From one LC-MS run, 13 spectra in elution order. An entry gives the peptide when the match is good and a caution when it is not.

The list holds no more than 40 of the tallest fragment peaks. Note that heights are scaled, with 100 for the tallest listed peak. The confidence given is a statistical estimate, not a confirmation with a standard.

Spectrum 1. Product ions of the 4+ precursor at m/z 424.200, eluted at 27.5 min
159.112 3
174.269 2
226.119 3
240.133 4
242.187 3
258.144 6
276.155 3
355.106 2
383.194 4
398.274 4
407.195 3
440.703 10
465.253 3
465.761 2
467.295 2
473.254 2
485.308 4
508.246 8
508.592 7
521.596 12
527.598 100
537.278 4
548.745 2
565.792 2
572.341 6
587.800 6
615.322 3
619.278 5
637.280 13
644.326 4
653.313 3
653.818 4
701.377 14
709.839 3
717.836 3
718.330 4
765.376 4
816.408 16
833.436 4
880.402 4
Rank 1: STAALPGSEDFKSEPAS, tentative, 50%
What each peak is:
- y7, 765.376
- y7 2+, 383.194
- y8, 880.402
- y8 2+, 440.703
- y10 2+, 548.745
- y14 2+, 717.836

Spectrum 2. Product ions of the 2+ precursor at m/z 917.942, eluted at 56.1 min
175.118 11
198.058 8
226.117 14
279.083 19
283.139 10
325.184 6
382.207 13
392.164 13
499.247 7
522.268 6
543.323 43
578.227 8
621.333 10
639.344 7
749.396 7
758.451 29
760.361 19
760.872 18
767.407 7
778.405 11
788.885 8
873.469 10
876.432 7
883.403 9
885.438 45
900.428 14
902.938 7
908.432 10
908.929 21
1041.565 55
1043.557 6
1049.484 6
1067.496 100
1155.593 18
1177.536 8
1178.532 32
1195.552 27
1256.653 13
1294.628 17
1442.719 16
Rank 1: M[+15.9949]MLGETNPADSKPGTIR with an M+1 precursor, tentative, 50%; MM[+15.9949]LGETNPADSKPGTIR with an M+1 precursor, tentative, 45%
Localization is not certain.
Organism: Cricetulus griseus
What each peak is (first sequence):
- y1, 175.118
- y5, 543.323
- y7, 758.451
- y8, 873.469
- y10, 1041.565
- y11, 1155.593
- y12, 1256.653
- y14, 1442.719
- y15 2+, 778.405
- b2, 279.083
- b3, 392.164
- b5, 578.227
- precursor-CH4SO 2+, 885.438
- precursor-H2O 2+, 908.432
- precursor-NH3 2+, 908.929
- internal-NPA, 283.139
- internal-PADSK, 499.247

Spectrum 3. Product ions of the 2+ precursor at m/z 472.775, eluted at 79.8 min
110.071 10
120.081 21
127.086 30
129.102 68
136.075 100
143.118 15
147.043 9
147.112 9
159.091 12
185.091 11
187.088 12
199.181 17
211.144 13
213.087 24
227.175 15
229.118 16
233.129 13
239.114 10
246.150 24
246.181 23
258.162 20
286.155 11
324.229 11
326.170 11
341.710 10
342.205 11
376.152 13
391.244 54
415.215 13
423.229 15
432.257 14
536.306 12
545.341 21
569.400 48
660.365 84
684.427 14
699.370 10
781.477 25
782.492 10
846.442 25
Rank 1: YPDPLIKV, fairly confident, 95%
Intensity explained: 38%; Bonds covered: 4 of 7
What each peak is:
- y2, 246.181
- y5, 569.400
- y6, 684.427
- y7, 781.477
- y7 2+, 391.244
- b3, 376.152
- b6, 699.370
- a2, 233.129
- internal-PLI, 324.229
- internal-DPL, 326.170
- internal-PDPLI, 536.306
- immonium Y, 136.075

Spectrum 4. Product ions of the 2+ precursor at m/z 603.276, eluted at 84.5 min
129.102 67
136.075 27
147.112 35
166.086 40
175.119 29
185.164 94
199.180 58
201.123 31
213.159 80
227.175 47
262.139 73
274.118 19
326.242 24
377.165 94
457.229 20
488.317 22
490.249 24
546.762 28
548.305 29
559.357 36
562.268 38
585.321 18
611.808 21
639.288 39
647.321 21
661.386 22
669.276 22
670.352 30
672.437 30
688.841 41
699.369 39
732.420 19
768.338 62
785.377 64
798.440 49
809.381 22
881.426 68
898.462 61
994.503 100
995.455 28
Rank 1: KDFTFTQDGF, tentative, 60%
What each peak is:
- y1, 166.086

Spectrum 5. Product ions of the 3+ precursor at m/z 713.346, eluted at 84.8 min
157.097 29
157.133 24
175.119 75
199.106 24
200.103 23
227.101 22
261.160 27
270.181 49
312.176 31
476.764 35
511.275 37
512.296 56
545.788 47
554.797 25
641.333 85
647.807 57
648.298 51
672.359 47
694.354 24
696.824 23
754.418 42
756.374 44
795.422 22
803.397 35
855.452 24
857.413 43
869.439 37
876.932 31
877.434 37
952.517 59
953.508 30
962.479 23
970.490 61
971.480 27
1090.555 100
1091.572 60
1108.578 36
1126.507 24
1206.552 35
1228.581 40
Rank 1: VGIFSNQSVSS[+79.9663]PTLETVHR, confident, 98%
Intensity explained: 40%; Bonds covered: 11 of 18
What each peak is:
- y1, 175.119
- y2, 312.176
- y4, 512.296
- y5, 641.333
- y6, 754.418
- y7, 855.452
- y8, 952.517
- y8 2+, 476.764
- y10, 1206.552
- y12 2+, 696.824
- b2, 157.097
- b3, 270.181
- y9-H3PO4 2+, 511.275
- y10-H3PO4, 1108.578
- y10-H3PO4 2+, 554.797

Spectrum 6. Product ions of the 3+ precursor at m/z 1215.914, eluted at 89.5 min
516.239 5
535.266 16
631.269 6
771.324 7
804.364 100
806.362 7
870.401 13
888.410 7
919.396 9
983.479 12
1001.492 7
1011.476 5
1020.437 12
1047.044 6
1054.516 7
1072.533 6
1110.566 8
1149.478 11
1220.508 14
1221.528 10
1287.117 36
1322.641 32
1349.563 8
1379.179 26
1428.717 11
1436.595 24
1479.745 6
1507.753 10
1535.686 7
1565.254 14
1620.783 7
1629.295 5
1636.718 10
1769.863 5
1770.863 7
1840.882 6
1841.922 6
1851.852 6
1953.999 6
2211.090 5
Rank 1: ATGSAQDGTVIAPSRPLGDTLTVSEAETDPGDSLC[+57.0215]R with an M+1 precursor, fairly confident, 90%
Intensity explained: 85%; Bonds covered: 17 of 35
What each peak is:
- y4, 535.266
- y7, 804.364
- y8, 919.396
- y9, 1020.437
- y10, 1149.478
- y11, 1220.508
- y12, 1349.563
- y13, 1436.595
- y14, 1535.686
- y15, 1636.718
- y24 2+, 1287.117
- y25 2+, 1322.641
- y26 2+, 1379.179
- y27 2+, 1428.717
- y29 2+, 1507.753
- y30 2+, 1565.254
- y31 2+, 1629.295
- b6, 516.239
- b7, 631.269
- b10, 888.410
- b11, 1001.492
- b12, 1072.533
- y31-NH3 2+, 1620.783
- b9-H2O, 771.324
- b10-H2O, 870.401
- b11-H2O, 983.479
- b12-H2O, 1054.516
- b22-NH3 2+, 1047.044

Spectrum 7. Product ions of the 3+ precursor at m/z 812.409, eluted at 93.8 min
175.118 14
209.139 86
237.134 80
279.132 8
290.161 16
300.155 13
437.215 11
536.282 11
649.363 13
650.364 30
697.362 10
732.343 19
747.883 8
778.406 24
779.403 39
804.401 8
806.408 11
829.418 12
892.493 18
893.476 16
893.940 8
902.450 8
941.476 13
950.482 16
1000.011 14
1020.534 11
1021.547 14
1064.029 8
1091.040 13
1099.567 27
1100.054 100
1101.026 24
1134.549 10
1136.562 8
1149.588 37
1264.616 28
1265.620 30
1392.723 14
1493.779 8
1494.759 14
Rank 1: HVAEVLEYTKDEQ[+0.9840]LESLFQR, fairly confident, 95%
Intensity explained: 77%; Bonds covered: 14 of 19; Organism: Cricetulus griseus
What each peak is:
- y1, 175.118
- y5, 650.364
- y6, 779.403
- y7, 892.493
- y8, 1021.547
- y10, 1265.620
- y11 2+, 697.362
- y12, 1494.759
- y12 2+, 747.883
- y13 2+, 829.418
- y14 2+, 893.940
- y15 2+, 950.482
- y16 2+, 1000.011
- y18 2+, 1100.054
- y19 2+, 1149.588
- b2, 237.134
- b4, 437.215
- b5, 536.282
- b6, 649.363
- b7, 778.406
- b8, 941.476
- y18-H2O 2+, 1091.040
- b3-H2O, 290.161
- a2, 209.139
- precursor-H2O 3+, 806.408
- internal-VAE, 300.155

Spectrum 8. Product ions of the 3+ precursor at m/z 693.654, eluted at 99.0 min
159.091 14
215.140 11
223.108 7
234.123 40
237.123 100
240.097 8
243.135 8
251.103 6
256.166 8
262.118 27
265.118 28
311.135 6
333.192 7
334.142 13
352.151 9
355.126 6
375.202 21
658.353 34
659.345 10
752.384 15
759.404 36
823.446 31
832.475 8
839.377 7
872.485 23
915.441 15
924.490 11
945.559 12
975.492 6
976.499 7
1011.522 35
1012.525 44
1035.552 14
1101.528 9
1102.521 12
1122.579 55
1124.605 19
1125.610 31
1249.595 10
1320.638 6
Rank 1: AALEQDMAFWYGPHWQK with an M+1 precursor, leaning, 70%
What each peak is:
- y6, 752.384
- y7, 915.441
- y8, 1101.528
- b3, 256.166
- immonium W, 159.091

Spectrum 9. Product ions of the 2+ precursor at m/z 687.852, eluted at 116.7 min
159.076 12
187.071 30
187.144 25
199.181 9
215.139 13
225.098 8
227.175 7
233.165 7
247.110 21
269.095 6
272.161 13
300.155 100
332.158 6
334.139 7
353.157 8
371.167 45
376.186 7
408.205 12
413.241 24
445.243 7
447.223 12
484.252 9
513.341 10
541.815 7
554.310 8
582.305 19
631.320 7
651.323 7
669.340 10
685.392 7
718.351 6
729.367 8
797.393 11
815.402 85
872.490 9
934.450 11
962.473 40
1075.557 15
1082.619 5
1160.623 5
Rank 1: DALLFPSFIHSQ, tentative, 50%; DAILFPSFIHSQ, tentative, 50%
Mass alone cannot separate the I and L versions.
What each peak is (first sequence):
- y3, 371.167
- y4, 484.252
- y5, 631.320
- y6, 718.351
- y7, 815.402
- y7 2+, 408.205
- y8, 962.473
- y9, 1075.557
- b2, 187.071
- b3, 300.155
- b4, 413.241
- y3-H2O, 353.157
- y7-H2O, 797.393
- a2, 159.076
- a3, 272.161
- internal-LL-CO, 199.181
- internal-HS, 225.098
- internal-LL, 227.175
- internal-FPS, 332.158
- internal-LFPS, 445.243
- internal-PSFIH, 582.305

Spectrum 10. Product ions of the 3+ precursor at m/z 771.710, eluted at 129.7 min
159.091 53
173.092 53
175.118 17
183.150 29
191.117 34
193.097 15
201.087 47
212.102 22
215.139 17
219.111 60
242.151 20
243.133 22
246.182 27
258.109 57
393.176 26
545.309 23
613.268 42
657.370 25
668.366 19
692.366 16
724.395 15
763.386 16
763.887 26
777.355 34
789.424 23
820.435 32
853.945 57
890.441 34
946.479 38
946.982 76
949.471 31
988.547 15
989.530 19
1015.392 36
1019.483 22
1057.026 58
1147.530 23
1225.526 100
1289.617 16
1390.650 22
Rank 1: not identified

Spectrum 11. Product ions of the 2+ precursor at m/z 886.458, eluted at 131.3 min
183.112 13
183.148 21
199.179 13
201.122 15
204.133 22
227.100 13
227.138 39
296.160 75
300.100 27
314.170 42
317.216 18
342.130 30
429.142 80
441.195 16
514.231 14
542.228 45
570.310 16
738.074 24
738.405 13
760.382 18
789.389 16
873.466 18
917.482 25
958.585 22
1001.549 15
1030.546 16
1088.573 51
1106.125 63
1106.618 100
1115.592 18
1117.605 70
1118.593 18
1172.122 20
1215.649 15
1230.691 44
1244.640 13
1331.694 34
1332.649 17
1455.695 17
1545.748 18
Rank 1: C[+39.9949]GVEIISLKDLEDLGK, leaning, 70%
What each peak is:
- y2, 204.133
- y3, 317.216
- y7, 789.389
- y8, 917.482
- y10, 1117.605
- y11, 1230.691
- b3, 300.100
- b4, 429.142
- b5, 542.228
- b13, 1455.695
- a5, 514.231

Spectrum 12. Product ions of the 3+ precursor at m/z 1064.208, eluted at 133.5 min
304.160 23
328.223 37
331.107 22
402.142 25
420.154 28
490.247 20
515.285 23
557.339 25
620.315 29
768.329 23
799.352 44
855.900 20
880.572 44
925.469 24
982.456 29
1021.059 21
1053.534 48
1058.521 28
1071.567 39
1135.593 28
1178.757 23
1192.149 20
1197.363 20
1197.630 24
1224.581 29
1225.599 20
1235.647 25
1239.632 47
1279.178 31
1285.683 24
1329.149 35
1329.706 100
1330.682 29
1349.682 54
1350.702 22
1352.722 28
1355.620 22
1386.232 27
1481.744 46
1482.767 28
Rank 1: C[+57.0215]STAITSSLQTMQ[+0.9840]QDMIDGLKPLLPVSVR, tentative, 40%; C[+57.0215]STAITSSLQTMQQ[+0.9840]DMIDGLKPLLPVSVR, tentative, 40%
Localization is not certain.
What each peak is (first sequence):
- y5, 557.339
- y8, 880.572
- y11, 1178.757
- y18 2+, 1021.059
- y19 2+, 1071.567
- y20 2+, 1135.593
- y21 2+, 1192.149
- y22 2+, 1235.647
- y23 2+, 1279.178
- y24 2+, 1329.706
- y25 2+, 1386.232
- b4, 420.154
- b3-H2O, 331.107
- b4-H2O, 402.142
- precursor-NH3 3+, 1058.521

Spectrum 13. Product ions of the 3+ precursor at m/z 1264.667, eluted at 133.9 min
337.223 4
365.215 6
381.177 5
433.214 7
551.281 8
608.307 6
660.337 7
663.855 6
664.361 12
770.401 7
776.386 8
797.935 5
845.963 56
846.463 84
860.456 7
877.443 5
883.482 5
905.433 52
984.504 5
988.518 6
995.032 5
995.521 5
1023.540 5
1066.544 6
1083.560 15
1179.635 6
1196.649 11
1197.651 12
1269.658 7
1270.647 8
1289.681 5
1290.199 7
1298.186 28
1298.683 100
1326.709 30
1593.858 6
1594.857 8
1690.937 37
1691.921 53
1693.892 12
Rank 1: VLDLSGNALEALPPGEGLGPAEPPGLPQLQSLNLSGNR with an M+1 precursor, leaning, 80%
What each peak is:
- y4, 433.214
- y6, 660.337
- y8, 860.456
- y9, 988.518
- y12, 1326.709
- y12 2+, 663.855
- y15, 1593.858
- y16, 1690.937
- y16 2+, 845.963
- y26 2+, 1298.186
- b8, 770.401
- b9, 883.482
- b11, 1083.560
- b12, 1196.649
- y26-NH3 2+, 1289.681
- y32-H2O 2+, 1594.857
- b10-NH3, 995.521
- b11-NH3, 1066.544
- b12-NH3, 1179.635
- internal-LPPG, 365.215
- internal-PPGE, 381.177
- internal-PPGEGL, 551.281
- y12 2+ iso1, 664.361
- y16 2+ iso1, 846.463
- b12 iso1, 1197.651
- y26 2+ iso1, 1298.683

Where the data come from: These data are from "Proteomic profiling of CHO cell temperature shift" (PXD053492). Species sampled: Cricetulus griseus. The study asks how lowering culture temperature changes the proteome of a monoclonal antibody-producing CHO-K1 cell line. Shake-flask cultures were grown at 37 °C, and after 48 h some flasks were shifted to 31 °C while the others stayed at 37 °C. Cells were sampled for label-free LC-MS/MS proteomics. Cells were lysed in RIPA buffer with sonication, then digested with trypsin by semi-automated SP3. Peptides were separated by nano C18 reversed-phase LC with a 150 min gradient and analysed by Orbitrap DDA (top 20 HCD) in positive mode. Conditions of this sample: strain: CHO-K1 (monoclonal antibody producing); material: cells; medium: SFM-II; treatment: temperature shift to 31 °C. The sample was digested using trypsin. MS instrument: Orbitrap Eclipse | fragmentation: HCD.